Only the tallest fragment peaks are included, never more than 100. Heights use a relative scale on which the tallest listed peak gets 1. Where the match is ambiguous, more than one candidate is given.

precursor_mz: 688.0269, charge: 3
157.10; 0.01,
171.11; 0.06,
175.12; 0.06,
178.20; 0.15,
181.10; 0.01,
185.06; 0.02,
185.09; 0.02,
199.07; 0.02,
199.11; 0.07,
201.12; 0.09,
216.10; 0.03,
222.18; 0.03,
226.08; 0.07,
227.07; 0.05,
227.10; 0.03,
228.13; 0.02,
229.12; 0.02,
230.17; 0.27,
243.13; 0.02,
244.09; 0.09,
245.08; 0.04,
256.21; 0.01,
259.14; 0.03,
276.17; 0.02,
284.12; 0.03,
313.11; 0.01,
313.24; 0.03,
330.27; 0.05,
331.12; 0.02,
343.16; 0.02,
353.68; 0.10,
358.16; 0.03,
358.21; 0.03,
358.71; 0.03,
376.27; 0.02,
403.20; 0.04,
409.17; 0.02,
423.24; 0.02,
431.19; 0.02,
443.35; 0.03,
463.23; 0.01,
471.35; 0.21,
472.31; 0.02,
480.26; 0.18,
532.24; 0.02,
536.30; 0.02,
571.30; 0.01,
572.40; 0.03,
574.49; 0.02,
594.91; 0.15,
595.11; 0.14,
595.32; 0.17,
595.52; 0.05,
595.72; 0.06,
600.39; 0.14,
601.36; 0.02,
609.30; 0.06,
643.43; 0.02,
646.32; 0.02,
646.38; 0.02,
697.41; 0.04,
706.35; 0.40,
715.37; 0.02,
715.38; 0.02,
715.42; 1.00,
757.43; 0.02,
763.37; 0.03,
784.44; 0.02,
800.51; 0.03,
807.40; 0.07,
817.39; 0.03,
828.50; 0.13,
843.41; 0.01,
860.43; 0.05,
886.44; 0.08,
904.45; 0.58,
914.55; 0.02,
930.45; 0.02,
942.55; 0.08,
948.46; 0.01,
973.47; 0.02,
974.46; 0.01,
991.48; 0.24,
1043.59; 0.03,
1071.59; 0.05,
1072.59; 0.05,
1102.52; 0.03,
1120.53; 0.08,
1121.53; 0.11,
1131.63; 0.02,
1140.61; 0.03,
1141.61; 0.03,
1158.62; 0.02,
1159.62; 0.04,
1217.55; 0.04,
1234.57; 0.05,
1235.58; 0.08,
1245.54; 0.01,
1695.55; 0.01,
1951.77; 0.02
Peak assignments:
* 157.10 = SP-CO internal
* 171.11 = PT-CO internal
* 175.12 = y1
* 181.10 = PT-H2O internal
* 185.09 = SP internal
* 199.11 = PT internal
* 201.12 = DI-CO internal
* 216.10 = NE-CO internal
* 226.08 = NE-H2O internal
* 227.07 = ED-H2O internal
* 227.10 = PE internal
* 228.13 = IN internal
* 229.12 = DI internal
* 230.17 = whole tag
* 243.13 = LE internal
* 244.09 = NE internal
* 245.08 = ED internal
* 259.14 = y2-NH3
* 276.17 = y2
* 284.12 = PEG internal
* 313.11 = NES-H2O internal
* 330.27 = a1
* 331.12 = NES internal
* 343.16 = DIN internal
* 353.68 = y6^2
* 358.16 = LED internal
* 358.21 = b4^2
* 423.24 = y3
* 431.19 = PEGF internal
* 443.35 = a2
* 463.23 = y4-NH3
* 471.35 = b2
* 480.26 = y4
* 532.24 = PEGFT internal
* 536.30 = b7^2
* 571.30 = b8-NH3^2
* 572.40 = a3
* 600.39 = b3
* 609.30 = y5
* 697.41 = b4-H2O
* 706.35 = y6
* 715.42 = b4
* 800.51 = a5
* 807.40 = y7
* 828.50 = b5
* 886.44 = y8-H2O
* 904.45 = y8
* 914.55 = a6
* 942.55 = b6
* 973.47 = y9-H2O
* 974.46 = y9-NH3
* 991.48 = y9
* 1043.59 = a7
* 1071.59 = b7
* 1072.59 = b7 iso1
* 1102.52 = y10-H2O
* 1120.53 = y10
* 1121.53 = y10 iso1
* 1140.61 = b8-H2O
* 1141.61 = b8-H2O iso1
* 1158.62 = b8
* 1217.55 = y11-NH3
* 1234.57 = y11
First choice: K[TMT6plex]LEDINESPTPEGFTR [near certain]
PTMs: a TMT 6/10/11-plex tag on K1
Elemental formula: C87[13C]4H145N22[15N]O31
Share of listed intensity explained: 78%
Cleavages seen: 14 of 15
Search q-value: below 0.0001
Residues whose order the peaks leave open: K1-L2

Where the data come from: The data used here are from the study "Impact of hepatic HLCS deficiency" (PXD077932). In terms of species, the sample is from Mus musculus. Recorded for this sample: run type: fraction series; material: liver; genotype: Hlcs floxed; time: 24 h fasted; tmt mix: eGFP-injected control and iCre-injected Hlcs liver knockout; fraction: 24. Protease for the digest: trypsin. Mass spectrometer: Orbitrap Fusion Lumos. Fragmentation method: HCD.